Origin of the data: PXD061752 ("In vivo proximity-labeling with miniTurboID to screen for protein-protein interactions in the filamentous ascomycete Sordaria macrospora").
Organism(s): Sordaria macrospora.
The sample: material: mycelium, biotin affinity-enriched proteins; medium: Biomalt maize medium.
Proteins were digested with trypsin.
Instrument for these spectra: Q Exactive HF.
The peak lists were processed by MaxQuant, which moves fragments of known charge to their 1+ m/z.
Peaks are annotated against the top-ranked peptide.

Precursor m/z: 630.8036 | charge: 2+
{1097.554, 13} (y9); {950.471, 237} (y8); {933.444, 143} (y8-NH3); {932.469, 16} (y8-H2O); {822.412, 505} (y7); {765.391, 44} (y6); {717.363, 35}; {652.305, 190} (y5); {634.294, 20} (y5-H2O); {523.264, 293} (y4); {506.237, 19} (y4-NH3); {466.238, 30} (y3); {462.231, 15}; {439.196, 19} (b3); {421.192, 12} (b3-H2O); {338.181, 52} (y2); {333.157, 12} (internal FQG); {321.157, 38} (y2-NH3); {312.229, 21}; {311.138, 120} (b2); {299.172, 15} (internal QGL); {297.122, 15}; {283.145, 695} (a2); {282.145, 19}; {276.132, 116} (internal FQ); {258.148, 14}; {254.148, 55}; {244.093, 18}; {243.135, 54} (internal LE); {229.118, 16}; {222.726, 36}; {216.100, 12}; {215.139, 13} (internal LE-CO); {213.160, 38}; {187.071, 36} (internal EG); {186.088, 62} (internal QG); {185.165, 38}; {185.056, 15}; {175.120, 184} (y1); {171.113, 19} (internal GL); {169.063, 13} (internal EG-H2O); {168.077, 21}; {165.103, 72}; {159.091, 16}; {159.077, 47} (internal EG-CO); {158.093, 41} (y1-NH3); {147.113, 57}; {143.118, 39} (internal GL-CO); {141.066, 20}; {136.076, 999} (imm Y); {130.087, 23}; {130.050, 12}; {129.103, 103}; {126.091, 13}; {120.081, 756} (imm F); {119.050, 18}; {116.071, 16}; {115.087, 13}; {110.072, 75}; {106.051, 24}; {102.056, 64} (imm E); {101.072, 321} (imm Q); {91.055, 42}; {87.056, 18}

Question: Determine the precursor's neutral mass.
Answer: Mass (neutral) 1259.593 Da, computed as (m/z − 1.00728) × 2.

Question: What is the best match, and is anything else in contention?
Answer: YFQGLEGQYR
Estimated confidence: high

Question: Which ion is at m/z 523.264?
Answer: The signal at m/z 523.264 corresponds to y4, namely the last 4 residues (GQYR), charge 1+.

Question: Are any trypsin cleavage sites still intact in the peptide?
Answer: Zero.

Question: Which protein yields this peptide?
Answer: Calpain catalytic domain-containing protein (SMACR_04079, A0A8S8ZMG9), residues 525 to 534.